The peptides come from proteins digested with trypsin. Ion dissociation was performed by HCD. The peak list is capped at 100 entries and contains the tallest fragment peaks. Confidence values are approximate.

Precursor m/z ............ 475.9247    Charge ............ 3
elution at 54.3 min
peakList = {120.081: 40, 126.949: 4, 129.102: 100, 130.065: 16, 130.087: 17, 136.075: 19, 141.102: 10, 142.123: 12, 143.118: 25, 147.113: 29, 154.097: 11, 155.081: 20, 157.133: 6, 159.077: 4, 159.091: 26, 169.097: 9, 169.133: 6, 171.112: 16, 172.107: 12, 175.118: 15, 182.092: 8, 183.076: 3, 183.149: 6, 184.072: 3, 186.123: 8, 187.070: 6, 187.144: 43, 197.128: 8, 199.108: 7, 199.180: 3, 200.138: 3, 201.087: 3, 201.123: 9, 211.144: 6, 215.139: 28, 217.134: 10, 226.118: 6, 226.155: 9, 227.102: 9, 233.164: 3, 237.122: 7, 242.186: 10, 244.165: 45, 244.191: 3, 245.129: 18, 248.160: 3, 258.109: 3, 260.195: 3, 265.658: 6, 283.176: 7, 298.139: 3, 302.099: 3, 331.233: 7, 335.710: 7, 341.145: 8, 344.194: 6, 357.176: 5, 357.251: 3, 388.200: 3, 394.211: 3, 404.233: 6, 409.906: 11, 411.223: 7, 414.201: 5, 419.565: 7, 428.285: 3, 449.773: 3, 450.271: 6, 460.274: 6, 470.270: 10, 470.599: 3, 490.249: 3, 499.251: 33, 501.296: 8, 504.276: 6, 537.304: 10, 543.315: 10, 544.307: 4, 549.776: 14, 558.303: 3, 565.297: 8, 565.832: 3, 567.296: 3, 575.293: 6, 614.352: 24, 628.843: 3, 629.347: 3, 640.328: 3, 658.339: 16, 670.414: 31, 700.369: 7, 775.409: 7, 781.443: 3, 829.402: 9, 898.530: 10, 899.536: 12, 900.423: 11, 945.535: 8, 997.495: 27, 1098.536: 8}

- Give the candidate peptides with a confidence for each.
  ITITPAEYFKDK - confident

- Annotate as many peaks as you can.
  120.08  imm(F)
129.10  y1-18
130.09  y1-17
136.08  imm(Y)
147.11  y1
187.14  a2
197.13  b2-18
215.14  b2
298.14  int(PAE)
490.25  y8-18^2
499.25  y8^2
537.30  y4
549.78  y9^2
640.33  b11^2
700.37  y5
829.40  y6
997.50  y8
1098.54  y9